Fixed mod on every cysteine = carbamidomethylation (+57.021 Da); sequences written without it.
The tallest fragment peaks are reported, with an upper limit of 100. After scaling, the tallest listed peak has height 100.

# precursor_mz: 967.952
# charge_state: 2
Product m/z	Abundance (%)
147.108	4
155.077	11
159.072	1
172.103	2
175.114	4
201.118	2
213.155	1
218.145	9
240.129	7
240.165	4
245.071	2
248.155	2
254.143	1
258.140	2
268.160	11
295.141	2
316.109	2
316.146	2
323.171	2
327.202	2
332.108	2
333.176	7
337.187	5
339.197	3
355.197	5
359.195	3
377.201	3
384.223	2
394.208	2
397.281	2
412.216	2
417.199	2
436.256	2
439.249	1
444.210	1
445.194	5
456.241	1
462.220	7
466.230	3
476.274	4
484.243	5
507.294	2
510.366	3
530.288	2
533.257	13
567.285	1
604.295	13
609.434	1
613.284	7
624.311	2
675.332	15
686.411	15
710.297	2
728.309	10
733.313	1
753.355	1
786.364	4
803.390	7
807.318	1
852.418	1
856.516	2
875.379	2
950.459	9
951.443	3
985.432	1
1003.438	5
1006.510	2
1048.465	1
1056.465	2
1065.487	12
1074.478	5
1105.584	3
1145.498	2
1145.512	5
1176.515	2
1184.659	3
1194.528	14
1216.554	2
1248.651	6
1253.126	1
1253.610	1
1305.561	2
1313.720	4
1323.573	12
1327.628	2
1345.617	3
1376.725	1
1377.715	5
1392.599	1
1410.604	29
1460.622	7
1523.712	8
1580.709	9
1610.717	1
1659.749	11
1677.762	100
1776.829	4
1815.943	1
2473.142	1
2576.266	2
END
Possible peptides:
  ASVPGLSEEDFQAAAEDAK (0.99)
Formula: C82H127N21O33 | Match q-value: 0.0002 | Protein match: Peroxiredoxin OsmC (osmC, A0ABY3Z6D7) | Observed mass: 1933.889 Da | Order not shown by the fragments: A1-S2, D17-K19
Assignments: y(16) (1677.762); y(13) (1410.604); y(7) (675.332); y(11) (1194.528); y(5) (533.257); y(6) (604.295); y(12) (1323.573); y(10) (1065.487); y(16)-H2O (1659.749); y(15) (1580.709); y(9) (950.459); y(8) (803.390); y(4) (462.220); y(3) (333.176); int. PGLSEE (613.284); b(4) (355.197); y(4)-NH3 (445.194); b(4)-H2O (337.187); int. PGLSE (484.243); y(8)-NH3 (786.364); y(17) (1776.829); b(5) (412.216); b(5)-H2O (394.208); b(6)-H2O (507.294); y(12)-H2O (1305.561); a(4) (327.202); y(11)-H2O (1176.515); a(5) (384.223); y(13)-H2O (1392.599); y(10)-NH3 (1048.465); b(9)-H2O (852.418); y(4)-H2O (444.210)

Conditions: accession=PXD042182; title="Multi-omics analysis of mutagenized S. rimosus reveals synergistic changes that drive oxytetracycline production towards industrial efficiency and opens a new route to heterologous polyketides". This one is from Streptomyces rimosus subsp. rimosus. Sample conditions: material: cells. Digestion: trypsin. Which instrument? Q Exactive HF. Peaks come from MaxQuant's processed lists, in which most multiply charged fragments are given as 1+.